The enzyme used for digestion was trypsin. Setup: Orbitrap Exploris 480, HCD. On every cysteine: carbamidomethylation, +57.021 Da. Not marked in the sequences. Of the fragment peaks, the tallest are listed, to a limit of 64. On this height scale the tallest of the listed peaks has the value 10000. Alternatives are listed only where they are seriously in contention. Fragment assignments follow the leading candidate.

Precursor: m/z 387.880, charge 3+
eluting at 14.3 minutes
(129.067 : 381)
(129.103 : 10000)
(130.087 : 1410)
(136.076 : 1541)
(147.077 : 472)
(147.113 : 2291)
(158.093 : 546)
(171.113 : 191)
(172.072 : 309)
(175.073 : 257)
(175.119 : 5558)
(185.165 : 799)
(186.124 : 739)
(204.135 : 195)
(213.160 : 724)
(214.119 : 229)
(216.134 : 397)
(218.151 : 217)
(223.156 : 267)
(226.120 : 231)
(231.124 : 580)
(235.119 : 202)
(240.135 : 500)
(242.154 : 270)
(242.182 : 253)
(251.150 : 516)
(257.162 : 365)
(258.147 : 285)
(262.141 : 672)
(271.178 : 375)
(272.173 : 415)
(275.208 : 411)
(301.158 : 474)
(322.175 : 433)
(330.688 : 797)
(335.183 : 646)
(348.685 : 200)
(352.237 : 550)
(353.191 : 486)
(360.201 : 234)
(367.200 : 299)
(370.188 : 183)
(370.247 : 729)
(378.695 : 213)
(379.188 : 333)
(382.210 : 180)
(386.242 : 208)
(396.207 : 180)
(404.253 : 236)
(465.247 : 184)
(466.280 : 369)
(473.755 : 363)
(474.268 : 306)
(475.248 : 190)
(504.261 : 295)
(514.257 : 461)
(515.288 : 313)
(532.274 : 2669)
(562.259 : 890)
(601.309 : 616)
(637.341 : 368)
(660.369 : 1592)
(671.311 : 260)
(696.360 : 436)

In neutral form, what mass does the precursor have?
Result 1160.618 Da; calc: (m/z − 1.00728) × 3.

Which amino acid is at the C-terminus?
The residue is lysine (K).

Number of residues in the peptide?
Its length is 9 residues.

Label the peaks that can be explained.
147.11 -> y1, 275.21 -> y2, 404.25 -> y3, 696.36 -> y5, 348.69 -> y5++, 473.76 -> y7++, 216.13 -> b2, 353.19 -> b3, 466.28 -> b4, 129.10 -> y1-H2O, 130.09 -> y1-NH3, 386.24 -> y3-H2O, 515.29 -> y4-H2O, 258.15 -> y4-H2O++, 465.25 -> y7-NH3++, 335.18 -> b3-H2O, 382.21 -> precursor-NH3+++, 136.08 -> Y immonium

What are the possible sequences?
SKHLYEEKK
Estimated confidence: 0.99

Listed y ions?
y1, y2, y3, y5 and y7.